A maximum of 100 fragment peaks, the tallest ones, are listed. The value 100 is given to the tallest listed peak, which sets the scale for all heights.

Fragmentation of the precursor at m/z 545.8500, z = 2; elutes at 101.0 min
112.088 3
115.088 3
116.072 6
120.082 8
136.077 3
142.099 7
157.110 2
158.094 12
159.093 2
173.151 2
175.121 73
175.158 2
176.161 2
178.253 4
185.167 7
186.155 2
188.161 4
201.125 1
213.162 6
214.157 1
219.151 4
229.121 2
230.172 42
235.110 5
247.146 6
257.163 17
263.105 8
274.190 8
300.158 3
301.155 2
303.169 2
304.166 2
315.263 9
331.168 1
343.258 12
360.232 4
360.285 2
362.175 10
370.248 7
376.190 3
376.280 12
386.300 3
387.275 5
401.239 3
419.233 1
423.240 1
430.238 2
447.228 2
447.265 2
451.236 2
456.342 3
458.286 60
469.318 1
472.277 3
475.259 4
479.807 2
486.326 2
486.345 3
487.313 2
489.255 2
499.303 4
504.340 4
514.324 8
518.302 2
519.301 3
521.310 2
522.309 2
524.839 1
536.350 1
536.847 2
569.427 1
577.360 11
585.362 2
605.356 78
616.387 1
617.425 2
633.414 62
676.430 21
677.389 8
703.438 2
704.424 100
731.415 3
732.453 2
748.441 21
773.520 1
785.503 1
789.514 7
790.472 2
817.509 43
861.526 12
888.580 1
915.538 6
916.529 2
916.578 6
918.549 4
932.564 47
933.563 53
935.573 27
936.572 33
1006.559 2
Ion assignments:
704.424 b4
605.356 b3
175.121 y1
633.414 y5
458.286 b2
817.509 b5
230.172 cleaved tag
748.441 y6
676.430 a4
257.163 y2-NH3
343.258 b1
158.094 y1-NH3
577.360 a3
362.175 int DFV
315.263 a1
120.082 imm(F)
274.190 y2
263.105 int DF
370.248 y3-NH3
789.514 a5
185.167 int VI-CO
247.146 int FV
213.162 int VI
916.578 b6
387.275 y3
235.110 int DF-CO
475.259 int DFVI
219.151 int FV-CO
360.232 int FVI
486.345 y4
731.415 y6-NH3
112.088 imm(R-NH3)
536.847 prec-H2O++
157.110 y1-H2O
616.387 y5-NH3
888.580 a6
469.318 y4-NH3
Top hit: [+229.1629]-LDFVIVR (firm)
Explained intensity: 67%
Protein match: Diacylglycerol kinase catalytic region (Dhaf_2392, B8FTI7)
Protein positions: 220-226
Protein's organism: Desulfitobacterium hafniense
Residues whose order the peaks leave open: none
Likely interfering peptide: [+229.1629]-NGIYIIDLQK[+229.1629], 3+, precursor 545.67. Ions: y1 376.280, b2 401.239, y2 504.340, b3 514.324, y3 617.425, b4 677.389, y4 732.453, b5 790.472

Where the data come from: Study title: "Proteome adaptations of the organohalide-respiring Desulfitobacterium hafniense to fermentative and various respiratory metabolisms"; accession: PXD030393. Taxon: Desulfitobacterium hafniense DCB-2. Conditions of this sample: strain: DCB-2; material: cells; extract: OFF-Gel peptide fraction; fraction: 07. Proteolysis: trypsin. Peptides were fragmented with HCD and the spectra were recorded on Orbitrap Fusion Lumos.